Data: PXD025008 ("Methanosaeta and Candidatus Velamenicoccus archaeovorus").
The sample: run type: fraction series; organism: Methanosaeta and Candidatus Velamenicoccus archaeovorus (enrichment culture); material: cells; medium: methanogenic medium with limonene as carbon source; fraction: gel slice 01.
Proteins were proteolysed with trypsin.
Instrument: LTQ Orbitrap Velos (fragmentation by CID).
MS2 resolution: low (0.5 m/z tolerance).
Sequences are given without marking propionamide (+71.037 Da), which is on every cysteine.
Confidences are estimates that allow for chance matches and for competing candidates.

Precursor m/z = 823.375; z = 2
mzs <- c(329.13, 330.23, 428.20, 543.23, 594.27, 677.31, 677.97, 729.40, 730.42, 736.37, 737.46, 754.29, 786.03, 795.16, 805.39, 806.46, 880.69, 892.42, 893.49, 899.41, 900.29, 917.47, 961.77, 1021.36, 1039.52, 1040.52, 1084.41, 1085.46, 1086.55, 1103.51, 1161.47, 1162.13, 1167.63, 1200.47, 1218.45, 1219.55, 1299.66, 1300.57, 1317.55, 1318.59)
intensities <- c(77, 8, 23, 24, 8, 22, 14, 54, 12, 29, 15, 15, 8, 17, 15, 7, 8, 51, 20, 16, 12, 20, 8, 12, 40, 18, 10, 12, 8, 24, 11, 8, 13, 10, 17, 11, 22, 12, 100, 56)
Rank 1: EYWQFYWDVPGR - 0.99
Modifications: none
Monoisotopic mass: 1644.7361 Da
Intensity explained: 81%
Cleavages seen: 8 of 11
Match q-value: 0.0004
Measured neutral mass: 1644.735 Da
Residues the ladder does not order: E1-Y2, P10-R12
Ion assignments:
329.13 y3
428.20 y4
543.23 y5
729.40 y6
892.42 y7
1039.52 y8
1167.63 y9
677.31 y10++
754.29 b5
917.47 b6
1103.51 b7
1218.45 b8
1317.55 b9
736.37 b5-H2O
899.41 b6-H2O
1085.46 b7-H2O
1200.47 b8-H2O
730.42 y6 isotope
737.46 b5-H2O isotope
893.49 y7 isotope
900.29 b6-H2O isotope
1040.52 y8 isotope
1086.55 b7-H2O isotope
1219.55 b8 isotope
1318.59 b9 isotope